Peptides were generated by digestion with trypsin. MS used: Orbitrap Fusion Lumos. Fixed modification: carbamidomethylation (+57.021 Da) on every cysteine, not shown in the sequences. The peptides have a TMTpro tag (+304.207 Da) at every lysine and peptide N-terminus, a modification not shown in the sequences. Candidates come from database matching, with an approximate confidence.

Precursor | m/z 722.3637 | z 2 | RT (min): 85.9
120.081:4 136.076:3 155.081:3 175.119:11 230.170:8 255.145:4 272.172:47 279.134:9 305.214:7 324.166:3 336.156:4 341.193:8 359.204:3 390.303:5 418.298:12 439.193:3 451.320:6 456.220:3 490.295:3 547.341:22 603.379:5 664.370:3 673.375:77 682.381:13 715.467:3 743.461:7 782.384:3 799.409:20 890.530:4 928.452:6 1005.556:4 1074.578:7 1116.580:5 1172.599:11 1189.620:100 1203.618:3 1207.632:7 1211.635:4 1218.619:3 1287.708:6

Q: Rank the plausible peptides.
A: LEPVFDS(ph)PR (firm)

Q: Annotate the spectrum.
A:
175.12	y1+
272.17	y2+
418.30	b1+
547.34	b2+
743.46	b4+
890.53	b5+
1005.56	b6+
255.15	y2-NH3+
341.19	y3-H3PO4+
456.22	y4-H3PO4+
799.41	y7-H3PO4+
928.45	y8-H3PO4+
1074.58	b7-H3PO4+
390.30	a1+
715.47	a4+
673.38	precursor-H3PO4++
120.08	immonium F
305.21	intact tag

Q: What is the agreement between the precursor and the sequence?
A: The calculated m/z equals 722.3638; accordingly, the error equals -0.2 ppm.

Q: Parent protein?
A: SUN domain-containing protein 1 (Sun1, Q9D666), residues 42 to 50.

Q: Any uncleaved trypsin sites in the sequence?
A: Zero.